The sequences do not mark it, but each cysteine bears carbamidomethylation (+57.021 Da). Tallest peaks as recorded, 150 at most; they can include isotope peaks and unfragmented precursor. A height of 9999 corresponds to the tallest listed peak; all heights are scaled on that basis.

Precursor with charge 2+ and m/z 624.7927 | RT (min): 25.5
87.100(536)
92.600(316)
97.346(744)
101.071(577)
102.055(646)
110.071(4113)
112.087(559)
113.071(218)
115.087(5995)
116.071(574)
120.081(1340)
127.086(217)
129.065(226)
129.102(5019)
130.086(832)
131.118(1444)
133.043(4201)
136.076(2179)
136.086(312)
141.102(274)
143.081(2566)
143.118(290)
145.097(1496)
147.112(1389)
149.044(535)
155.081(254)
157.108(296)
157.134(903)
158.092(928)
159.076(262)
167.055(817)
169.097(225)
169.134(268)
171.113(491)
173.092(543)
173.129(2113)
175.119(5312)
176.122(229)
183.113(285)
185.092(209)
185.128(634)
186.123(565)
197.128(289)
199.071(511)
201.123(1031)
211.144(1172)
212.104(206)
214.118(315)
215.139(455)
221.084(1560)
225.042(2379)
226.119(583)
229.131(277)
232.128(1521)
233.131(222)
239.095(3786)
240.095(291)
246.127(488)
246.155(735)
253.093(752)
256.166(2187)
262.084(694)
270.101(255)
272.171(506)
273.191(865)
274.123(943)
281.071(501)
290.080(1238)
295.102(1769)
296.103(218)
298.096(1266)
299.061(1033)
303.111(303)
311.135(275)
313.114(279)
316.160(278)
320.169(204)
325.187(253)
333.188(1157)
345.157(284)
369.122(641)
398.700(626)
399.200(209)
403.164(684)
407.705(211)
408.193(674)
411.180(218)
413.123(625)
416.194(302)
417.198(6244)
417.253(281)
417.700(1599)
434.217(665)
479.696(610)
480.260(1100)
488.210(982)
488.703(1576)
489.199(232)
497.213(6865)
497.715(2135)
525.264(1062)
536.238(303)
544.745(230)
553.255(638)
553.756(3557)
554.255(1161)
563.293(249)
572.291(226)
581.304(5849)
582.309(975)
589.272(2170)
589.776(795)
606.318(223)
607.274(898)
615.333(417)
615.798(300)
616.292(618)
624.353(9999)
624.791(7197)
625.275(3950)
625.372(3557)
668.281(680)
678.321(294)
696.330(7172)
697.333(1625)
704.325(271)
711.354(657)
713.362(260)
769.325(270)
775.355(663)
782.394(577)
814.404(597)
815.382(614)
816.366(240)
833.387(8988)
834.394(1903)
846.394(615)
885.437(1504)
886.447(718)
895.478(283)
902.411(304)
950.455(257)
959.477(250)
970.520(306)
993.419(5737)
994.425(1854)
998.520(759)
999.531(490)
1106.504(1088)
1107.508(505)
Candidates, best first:
- AALCHDTFSAR (99%)
Elemental formula: C52H81N17O17S
Calculated monoisotopic mass: 1247.5717 Da
Precursor error: -0.7 ppm
Matched intensity: 59%
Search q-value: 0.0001
Precursor neutral mass: 1247.571 Da
Residues the ladder does not order: none
Ions assigned: 110.071 (imm H); 112.087 (imm R-17); 115.087 (a2); 120.081 (imm F); 133.043 (imm C(cam)); 143.081 (b2); 157.108 (y1-18); 157.134 (int. AL-28); 158.092 (y1-17); 159.076 (int. SA); 175.119 (y1); 176.122 (y1 isotope); 185.128 (int. AL); 229.131 (y2-17); 246.127 (int. LC-28); 246.155 (y2); 253.093 (int. HD); 256.166 (b3); 270.101 (int. CH-28); 274.123 (int. LC); 298.096 (int. CH); 316.160 (y3-17); 333.188 (y3); 345.157 (int. ALC); 408.193 (y7-18^2); 411.180 (int. LCH); 413.123 (int. CHD); 416.194 (b4); 417.198 (y7^2); 417.700 (y7^2 isotope); 480.260 (y4); 488.210 (y8-18^2); 488.703 (y8-17^2); 497.213 (y8^2); 497.715 (y8^2 isotope); 525.264 (a5); 544.745 (y9-18^2); 553.255 (b5); 553.756 (y9^2); 554.255 (y9^2 isotope); 563.293 (y5-18); 581.304 (y5); 582.309 (y5 isotope); 589.272 (y10^2); 589.776 (y10^2 isotope); 624.791 (p^2); 668.281 (b6); 678.321 (y6-18); 696.330 (y6); 697.333 (y6 isotope); 769.325 (b7); 815.382 (y7-18); 816.366 (y7-17); 833.387 (y7); 834.394 (y7 isotope); 993.419 (y8); 994.425 (y8 isotope); 1106.504 (y9); 1107.508 (y9 isotope)

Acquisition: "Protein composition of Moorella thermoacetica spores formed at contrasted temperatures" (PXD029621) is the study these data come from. The sample is from Moorella thermoacetica ATCC 39073. Conditions of this sample: strain: ATCC 39073; material: spores; treatment: sporulation at 55 °C; medium: meat liver agar; extract: total spore protein extract. The digesting enzyme was trypsin. Instrument: Exactive Plus, HCD.